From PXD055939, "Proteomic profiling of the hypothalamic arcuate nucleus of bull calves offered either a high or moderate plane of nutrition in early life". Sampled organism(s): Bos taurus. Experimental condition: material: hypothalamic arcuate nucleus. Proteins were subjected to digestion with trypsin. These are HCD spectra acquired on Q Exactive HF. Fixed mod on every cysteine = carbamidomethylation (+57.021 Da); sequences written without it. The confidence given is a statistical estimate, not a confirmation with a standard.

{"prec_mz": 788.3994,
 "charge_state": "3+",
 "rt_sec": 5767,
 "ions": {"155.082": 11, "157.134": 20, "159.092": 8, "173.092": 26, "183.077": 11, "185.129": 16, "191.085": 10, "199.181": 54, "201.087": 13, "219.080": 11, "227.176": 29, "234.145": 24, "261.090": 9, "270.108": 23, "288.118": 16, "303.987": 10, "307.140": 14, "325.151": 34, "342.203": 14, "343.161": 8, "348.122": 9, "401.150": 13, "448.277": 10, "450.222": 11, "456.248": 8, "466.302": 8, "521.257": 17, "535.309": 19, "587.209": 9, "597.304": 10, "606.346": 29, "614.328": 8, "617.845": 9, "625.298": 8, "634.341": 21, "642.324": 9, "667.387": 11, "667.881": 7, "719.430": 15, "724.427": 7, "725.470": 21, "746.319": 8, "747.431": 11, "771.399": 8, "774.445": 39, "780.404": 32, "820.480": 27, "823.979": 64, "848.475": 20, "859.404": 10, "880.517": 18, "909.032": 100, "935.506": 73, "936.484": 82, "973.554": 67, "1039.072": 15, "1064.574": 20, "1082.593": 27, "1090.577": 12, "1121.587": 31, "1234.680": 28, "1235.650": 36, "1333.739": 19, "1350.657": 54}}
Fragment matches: [(157.134, "a2"), (185.129, "b2"), (234.145, "y2"), (450.222, "y4"), (521.257, "y5"), (634.341, "y6"), (746.319, "b7"), (747.431, "y7"), (848.475, "y8"), (859.404, "b8"), (1090.577, "y10")]
Top candidate: ALESSEELLETANQTLLATDSK (90%)
Modifications: none | Chemical formula: C99H167N25O41 | Calculated monoisotopic mass: 2362.1751 Da | Precursor mass error: +0.5 ppm | Bonds covered: 10 of 21 | Measured neutral mass: 2362.176 Da
Looks chimeric with: IPELLASGMVDSLTK/2 at m/z 787.43, with y4 448.277, b7 724.427, y11 1121.587, y12 1234.680